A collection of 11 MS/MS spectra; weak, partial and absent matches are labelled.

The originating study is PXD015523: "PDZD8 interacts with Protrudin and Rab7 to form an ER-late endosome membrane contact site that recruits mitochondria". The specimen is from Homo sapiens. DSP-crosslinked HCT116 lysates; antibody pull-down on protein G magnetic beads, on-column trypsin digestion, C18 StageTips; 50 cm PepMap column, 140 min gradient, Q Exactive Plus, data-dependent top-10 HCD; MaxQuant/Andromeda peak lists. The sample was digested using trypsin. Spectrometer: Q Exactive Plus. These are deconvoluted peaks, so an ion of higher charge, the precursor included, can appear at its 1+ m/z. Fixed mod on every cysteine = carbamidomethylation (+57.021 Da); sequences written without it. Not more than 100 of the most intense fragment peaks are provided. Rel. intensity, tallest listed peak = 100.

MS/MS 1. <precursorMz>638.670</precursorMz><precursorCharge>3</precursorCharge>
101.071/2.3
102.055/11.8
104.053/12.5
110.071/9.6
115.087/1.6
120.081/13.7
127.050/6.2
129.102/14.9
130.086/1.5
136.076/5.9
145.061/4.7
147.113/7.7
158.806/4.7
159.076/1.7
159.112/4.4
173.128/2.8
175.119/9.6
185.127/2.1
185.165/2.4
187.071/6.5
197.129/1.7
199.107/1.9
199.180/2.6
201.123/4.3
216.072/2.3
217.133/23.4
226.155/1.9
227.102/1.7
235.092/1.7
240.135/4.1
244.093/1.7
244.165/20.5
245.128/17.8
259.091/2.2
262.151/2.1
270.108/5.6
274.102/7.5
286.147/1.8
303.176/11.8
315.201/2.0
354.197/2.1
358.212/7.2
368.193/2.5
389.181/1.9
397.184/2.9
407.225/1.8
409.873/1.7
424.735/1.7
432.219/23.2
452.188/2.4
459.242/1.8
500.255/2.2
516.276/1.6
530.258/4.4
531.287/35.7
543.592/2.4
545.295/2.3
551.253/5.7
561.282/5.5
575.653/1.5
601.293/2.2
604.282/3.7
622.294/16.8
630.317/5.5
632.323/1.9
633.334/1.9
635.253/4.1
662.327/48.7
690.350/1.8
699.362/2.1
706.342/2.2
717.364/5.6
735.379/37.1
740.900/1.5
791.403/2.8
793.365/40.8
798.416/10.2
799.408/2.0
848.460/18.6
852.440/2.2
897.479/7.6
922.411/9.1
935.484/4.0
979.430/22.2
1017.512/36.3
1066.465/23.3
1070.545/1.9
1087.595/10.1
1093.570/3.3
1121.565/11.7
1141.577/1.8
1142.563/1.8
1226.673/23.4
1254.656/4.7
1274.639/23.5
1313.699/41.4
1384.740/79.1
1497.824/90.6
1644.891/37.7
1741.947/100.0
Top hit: GDPFLASPTSDREIIAPK (confidence 0.99)
Modified residues: none
Peak labels: 147.113 y1+, 244.165 y2+, 315.201 y3+, 1226.673 y11+, 1313.699 y12+, 1384.740 y13+, 1497.824 y14+, 1644.891 y15+, 1741.947 y16+, 270.108 b3+, 530.258 b5+, 601.293 b6+, 129.102 y1-H2O+, 130.086 y1-NH3+, 226.155 y2-H2O+, 740.900 y14-NH3++, 791.403 b15-H2O++, 145.061 a2+, 358.212 int(PFL), 102.055 E immonium, 120.081 F immonium

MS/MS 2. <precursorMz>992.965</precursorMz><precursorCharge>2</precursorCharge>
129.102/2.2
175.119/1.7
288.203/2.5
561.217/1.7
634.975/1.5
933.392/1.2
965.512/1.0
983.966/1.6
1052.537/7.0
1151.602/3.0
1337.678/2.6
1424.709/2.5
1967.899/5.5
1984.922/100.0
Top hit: KSDDDSWVSNGTYLELR (confidence 0.90)
Modified residues: none
Peak labels: 175.119 y1+, 288.203 y2+, 965.512 y8+, 1052.537 y9+, 1151.602 y10+, 1337.678 y11+, 1424.709 y12+, 561.217 b5+, 933.392 b8+, 983.966 precursor-H2O++, 1984.922 precursor+

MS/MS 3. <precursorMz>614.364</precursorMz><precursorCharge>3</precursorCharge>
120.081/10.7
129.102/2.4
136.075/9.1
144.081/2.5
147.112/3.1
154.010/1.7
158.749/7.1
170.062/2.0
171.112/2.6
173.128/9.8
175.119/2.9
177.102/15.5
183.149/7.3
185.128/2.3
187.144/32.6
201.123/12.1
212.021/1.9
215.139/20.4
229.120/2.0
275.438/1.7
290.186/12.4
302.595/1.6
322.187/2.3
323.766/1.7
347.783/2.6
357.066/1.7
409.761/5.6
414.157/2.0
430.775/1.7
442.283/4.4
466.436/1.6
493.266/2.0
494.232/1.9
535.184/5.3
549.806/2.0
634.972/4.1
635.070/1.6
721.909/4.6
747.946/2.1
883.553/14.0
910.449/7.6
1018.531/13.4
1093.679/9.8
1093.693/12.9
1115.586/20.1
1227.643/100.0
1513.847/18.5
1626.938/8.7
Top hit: TLIAEGYPIPTKLPLSK (confidence 0.90)
Modified residues: none
Peak labels: 147.112 y1+, 883.553 y8+, 442.283 y8++, 1093.693 y10+, 721.909 y13++, 1513.847 y14+, 1626.938 y15+, 215.139 b2+, 747.946 b14++, 129.102 y1-H2O+, 187.144 a2+, 136.075 Y immonium

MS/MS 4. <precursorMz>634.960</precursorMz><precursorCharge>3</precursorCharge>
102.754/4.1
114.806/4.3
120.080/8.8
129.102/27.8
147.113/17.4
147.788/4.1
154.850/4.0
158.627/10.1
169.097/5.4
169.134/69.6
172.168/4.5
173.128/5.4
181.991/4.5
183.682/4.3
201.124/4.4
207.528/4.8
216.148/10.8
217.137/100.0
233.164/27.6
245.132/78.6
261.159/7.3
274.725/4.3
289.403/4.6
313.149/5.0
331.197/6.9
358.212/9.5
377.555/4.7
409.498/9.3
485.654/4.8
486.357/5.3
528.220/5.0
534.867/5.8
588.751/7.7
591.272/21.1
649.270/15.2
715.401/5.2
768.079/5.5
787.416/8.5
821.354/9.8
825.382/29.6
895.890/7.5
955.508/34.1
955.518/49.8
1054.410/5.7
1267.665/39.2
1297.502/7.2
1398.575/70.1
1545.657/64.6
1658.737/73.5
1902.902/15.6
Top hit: IMLFTNEDNPHGNDSAK (confidence 0.90)
Modified residues: none
Peak labels: 147.113 y1+, 591.272 y6+, 825.382 y8+, 649.270 y12++, 1398.575 y13+, 1545.657 y14+, 1658.737 y15+, 245.132 b2+, 358.212 b3+, 129.102 y1-H2O+, 201.124 y2-NH3+, 821.354 y15-NH3++, 217.137 a2+, 233.164 int(LF-CO), 261.159 int(LF), 120.080 F immonium

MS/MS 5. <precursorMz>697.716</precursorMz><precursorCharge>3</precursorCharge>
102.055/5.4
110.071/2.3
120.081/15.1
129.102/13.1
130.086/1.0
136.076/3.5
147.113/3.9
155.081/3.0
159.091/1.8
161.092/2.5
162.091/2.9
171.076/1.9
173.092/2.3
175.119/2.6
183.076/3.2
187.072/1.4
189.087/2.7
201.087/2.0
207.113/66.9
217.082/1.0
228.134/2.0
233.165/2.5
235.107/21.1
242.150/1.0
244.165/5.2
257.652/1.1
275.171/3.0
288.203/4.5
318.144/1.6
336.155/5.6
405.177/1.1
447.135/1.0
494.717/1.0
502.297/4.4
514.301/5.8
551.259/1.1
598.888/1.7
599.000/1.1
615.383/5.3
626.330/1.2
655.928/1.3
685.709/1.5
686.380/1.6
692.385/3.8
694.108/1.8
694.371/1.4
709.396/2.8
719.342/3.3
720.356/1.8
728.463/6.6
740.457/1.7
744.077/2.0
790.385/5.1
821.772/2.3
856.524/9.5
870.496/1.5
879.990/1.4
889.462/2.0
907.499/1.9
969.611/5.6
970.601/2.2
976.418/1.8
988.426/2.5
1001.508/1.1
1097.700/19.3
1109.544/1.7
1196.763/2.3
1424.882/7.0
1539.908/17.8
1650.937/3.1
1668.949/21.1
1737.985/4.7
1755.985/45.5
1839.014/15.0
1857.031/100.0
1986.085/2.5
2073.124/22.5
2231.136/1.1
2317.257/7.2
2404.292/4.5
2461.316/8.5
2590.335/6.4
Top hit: SFTSEDDLVKLQILNLGAK (confidence 0.99)
Modified residues: none
Peak labels: 147.113 y1+, 275.171 y3+, 502.297 y5+, 615.383 y6+, 728.463 y7+, 856.524 y8+, 969.611 y9+, 1097.700 y10+, 1196.763 y11+, 598.888 y11++, 1424.882 y13+, 1539.908 y14+, 1668.949 y15+, 1755.985 y16+, 1857.031 y17+, 235.107 b2+, 336.155 b3+, 129.102 y1-H2O+, 130.086 y1-NH3+, 1650.937 y15-H2O+, 1737.985 y16-H2O+, 1839.014 y17-H2O+, 1986.085 y18-H2O+, 318.144 b3-H2O+, 405.177 b4-H2O+, 976.418 b9-H2O+, 207.113 a2+, 161.092 int(TS-CO), 171.076 int(TS-H2O), 189.087 int(TS), 217.082 int(SE), 228.134 int(LN), 242.150 int(LQ), 447.135 int(SEDD), 102.055 E immonium, 120.081 F immonium

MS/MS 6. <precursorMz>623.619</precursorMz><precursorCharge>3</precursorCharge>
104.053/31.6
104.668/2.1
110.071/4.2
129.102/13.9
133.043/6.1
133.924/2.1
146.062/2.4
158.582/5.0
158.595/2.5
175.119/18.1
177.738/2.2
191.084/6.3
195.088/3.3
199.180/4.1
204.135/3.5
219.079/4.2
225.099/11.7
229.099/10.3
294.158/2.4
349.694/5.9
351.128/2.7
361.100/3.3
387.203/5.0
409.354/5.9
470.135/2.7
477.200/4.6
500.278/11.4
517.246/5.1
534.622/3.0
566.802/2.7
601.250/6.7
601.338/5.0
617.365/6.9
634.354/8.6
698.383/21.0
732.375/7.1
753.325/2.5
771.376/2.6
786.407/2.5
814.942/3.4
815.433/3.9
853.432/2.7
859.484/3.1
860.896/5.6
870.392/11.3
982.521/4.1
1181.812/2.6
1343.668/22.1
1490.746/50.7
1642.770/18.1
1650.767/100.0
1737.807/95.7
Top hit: MSCFSRPSMSPTPLDR (confidence 0.99)
Modified residues: only the fixed ones
Peak labels: 175.119 y1+, 500.278 y4+, 601.338 y5+, 698.383 y6+, 349.694 y6++, 1343.668 y12+, 1490.746 y13+, 1650.767 y14+, 1737.807 y15+, 219.079 b2+, 477.200 b8++, 860.896 y15-NH3++, 361.100 b3-H2O+, 191.084 a2+, 104.053 M immonium, 133.043 C(cam) immonium

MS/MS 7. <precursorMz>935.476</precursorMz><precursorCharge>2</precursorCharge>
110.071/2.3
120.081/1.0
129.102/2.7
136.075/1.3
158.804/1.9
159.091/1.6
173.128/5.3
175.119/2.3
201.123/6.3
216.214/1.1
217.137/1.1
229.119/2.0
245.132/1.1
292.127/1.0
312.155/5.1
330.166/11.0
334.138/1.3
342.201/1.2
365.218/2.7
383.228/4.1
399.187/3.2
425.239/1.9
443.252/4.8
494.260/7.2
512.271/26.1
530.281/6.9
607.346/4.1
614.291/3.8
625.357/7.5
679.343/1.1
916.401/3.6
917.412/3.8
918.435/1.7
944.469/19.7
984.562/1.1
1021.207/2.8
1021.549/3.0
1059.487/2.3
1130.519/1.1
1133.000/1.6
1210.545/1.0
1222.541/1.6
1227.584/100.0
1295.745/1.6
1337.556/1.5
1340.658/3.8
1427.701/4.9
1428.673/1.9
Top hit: TVELSIPADPANLDSEAK (confidence 0.90)
Modified residues: none
Peak labels: 944.469 y9+, 1059.487 y10+, 1130.519 y11+, 1227.584 y12+, 614.291 y12++, 1340.658 y13+, 1427.701 y14+, 201.123 b2+, 330.166 b3+, 443.252 b4+, 530.281 b5+, 129.102 y1-H2O+, 1210.545 y12-NH3+, 312.155 b3-H2O+, 425.239 b4-H2O+, 512.271 b5-H2O+, 625.357 b6-H2O+, 173.128 a2+, 229.119 int(VE), 342.201 int(VEL)

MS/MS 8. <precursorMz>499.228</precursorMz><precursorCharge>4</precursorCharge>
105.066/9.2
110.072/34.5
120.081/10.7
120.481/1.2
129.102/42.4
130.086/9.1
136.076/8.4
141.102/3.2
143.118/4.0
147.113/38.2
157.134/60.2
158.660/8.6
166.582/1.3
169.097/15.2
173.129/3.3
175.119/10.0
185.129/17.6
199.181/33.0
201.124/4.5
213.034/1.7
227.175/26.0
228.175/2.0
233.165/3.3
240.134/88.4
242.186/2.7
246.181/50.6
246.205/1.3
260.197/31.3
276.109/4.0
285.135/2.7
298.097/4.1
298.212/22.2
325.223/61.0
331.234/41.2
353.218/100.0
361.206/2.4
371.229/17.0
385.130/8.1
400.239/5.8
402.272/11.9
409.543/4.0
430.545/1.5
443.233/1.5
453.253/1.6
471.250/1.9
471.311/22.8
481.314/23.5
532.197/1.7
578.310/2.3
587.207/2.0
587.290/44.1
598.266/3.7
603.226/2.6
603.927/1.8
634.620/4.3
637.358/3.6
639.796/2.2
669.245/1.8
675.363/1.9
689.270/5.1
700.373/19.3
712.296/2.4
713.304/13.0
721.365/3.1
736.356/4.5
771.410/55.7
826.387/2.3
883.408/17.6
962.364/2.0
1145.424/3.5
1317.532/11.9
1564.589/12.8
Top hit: AISCHFASADCHYIDVK (confidence 0.90)
Modified residues: only the fixed ones
Peak labels: 147.113 y1+, 246.181 y2+, 361.206 y3+, 637.358 y5+, 639.796 y11++, 603.927 y15+++, 185.129 b2+, 129.102 y1-H2O+, 130.086 y1-NH3+, 157.134 a2+, 385.130 int(SCH), 532.197 int(SCHF), 110.072 H immonium, 120.081 F immonium, 136.076 Y immonium

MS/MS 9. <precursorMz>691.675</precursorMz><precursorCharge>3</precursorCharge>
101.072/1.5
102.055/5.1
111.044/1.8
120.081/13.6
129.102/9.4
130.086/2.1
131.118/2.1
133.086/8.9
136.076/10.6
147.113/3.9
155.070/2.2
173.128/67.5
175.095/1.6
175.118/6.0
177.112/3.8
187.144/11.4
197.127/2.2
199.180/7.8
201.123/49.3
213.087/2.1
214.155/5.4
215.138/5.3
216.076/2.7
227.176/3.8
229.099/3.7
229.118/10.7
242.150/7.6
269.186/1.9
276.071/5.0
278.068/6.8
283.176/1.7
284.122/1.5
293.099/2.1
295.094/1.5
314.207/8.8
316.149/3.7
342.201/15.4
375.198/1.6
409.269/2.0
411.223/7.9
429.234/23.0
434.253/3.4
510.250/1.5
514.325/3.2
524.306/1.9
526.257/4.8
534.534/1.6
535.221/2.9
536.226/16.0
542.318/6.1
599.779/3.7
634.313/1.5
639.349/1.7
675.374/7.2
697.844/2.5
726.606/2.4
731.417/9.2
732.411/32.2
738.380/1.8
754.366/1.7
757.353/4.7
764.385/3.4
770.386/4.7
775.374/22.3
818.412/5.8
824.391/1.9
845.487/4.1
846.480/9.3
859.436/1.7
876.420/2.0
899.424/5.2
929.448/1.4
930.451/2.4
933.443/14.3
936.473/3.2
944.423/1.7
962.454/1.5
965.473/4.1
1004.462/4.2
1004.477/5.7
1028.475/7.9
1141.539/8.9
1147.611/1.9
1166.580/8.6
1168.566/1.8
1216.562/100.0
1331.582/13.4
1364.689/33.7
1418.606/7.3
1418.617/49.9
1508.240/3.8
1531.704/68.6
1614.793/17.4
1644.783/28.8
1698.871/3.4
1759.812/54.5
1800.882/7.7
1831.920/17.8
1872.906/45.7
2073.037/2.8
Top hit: SLLDIISDPDAGTPEDKMR (confidence 0.99)
Modified residues: none
Peak labels: 175.118 y1+, 434.253 y3+, 775.374 y6+, 876.420 y7+, 933.443 y8+, 1004.477 y9+, 1216.562 y11+, 1331.582 y12+, 1418.617 y13+, 1531.704 y14+, 1644.783 y15+, 1759.812 y16+, 1872.906 y17+, 201.123 b2+, 314.207 b3+, 429.234 b4+, 542.318 b5+, 599.779 y11-H2O++, 411.223 b4-H2O+, 524.306 b5-H2O+, 173.128 a2+, 514.325 a5+, 199.180 int(LL-CO), 213.087 int(DP), 227.176 int(LL), 229.118 int(LD), 284.122 int(PDA), 316.149 int(ISD), 342.201 int(LLD), 102.055 E immonium

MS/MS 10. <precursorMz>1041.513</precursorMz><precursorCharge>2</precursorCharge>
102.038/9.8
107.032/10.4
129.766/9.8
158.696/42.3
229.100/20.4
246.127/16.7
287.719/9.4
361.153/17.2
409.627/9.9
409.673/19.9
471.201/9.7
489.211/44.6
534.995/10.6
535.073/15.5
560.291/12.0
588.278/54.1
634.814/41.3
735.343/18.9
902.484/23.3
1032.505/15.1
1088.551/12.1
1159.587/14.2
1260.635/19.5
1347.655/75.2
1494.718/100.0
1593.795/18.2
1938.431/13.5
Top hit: CEGLKIGDTASFEVSLEAR (confidence 0.60)
Peak labels: 1494.718 y14+, 588.278 b5+, 1032.505 precursor-H2O++

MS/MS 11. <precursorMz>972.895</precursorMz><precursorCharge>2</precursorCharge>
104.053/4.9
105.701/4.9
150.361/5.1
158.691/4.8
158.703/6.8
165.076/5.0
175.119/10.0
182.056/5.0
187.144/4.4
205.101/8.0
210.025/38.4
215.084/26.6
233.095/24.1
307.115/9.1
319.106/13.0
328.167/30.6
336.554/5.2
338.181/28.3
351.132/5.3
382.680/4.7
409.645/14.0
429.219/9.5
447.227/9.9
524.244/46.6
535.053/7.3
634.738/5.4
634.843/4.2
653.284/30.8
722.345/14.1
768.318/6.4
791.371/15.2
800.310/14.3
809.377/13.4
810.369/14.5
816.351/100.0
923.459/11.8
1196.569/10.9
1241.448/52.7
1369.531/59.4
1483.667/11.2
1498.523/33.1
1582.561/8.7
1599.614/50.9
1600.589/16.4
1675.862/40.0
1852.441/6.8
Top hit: GKCECGKCTCYPPGDR (confidence 0.60)
Peak labels: 175.119 y1+, 1599.614 y13+, 800.310 y13++, 1241.448 b10+, 524.244 y5-NH3+